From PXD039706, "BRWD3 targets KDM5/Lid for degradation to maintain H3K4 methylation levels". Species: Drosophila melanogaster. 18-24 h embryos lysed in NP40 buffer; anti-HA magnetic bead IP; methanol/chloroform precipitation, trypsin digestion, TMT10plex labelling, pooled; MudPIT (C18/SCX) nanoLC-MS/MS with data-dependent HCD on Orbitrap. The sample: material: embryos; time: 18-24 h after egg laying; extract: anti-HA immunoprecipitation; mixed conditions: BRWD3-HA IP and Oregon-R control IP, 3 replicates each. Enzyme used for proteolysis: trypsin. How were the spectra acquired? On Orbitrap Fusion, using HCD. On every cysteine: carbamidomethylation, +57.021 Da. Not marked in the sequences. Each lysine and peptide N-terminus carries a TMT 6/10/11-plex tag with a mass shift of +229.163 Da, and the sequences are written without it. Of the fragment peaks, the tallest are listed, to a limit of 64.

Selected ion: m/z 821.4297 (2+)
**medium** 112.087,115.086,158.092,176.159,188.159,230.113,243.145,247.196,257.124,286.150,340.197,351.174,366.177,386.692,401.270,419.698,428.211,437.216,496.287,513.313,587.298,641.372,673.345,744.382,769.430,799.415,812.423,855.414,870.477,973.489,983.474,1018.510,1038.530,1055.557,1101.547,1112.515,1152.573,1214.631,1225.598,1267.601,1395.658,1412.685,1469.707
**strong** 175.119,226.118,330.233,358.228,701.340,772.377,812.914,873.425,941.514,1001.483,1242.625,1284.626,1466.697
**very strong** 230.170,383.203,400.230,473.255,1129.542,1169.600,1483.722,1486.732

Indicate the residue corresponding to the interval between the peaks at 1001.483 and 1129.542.
A difference of 128.059 is observed; it matches glutamine (Q), residue mass 128.059.

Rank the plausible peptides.
- QDNNATQQLPQR	99%

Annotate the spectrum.
mz,ion
1169.600,y10
230.170,cleaved tag
383.203,y3-NH3
473.255,b2
400.230,y3
1129.542,b8
175.119,y1
812.914,parent-NH3(2+)
1284.626,y11
772.377,b5
1001.483,b7
701.340,b4
873.425,b6
358.228,b1
226.118,internal PQ
330.233,a1
1242.625,b9
941.514,y8
1055.557,y9
587.298,b3
513.313,y4
870.477,y7
286.150,y2-NH3
1152.573,y10-NH3
1101.547,a8
1112.515,b8-NH3
769.430,y6
641.372,y5
744.382,a5
812.423,parent-H2O(2+)
855.414,b6-H2O
496.287,y4-NH3
112.087,imm. R-NH3
973.489,a7
673.345,a4
1038.530,y9-NH3
983.474,b7-H2O
1214.631,a9
230.113,internal TQ
158.092,y1-NH3
1267.601,y11-NH3
1225.598,b9-NH3
257.124,internal QQ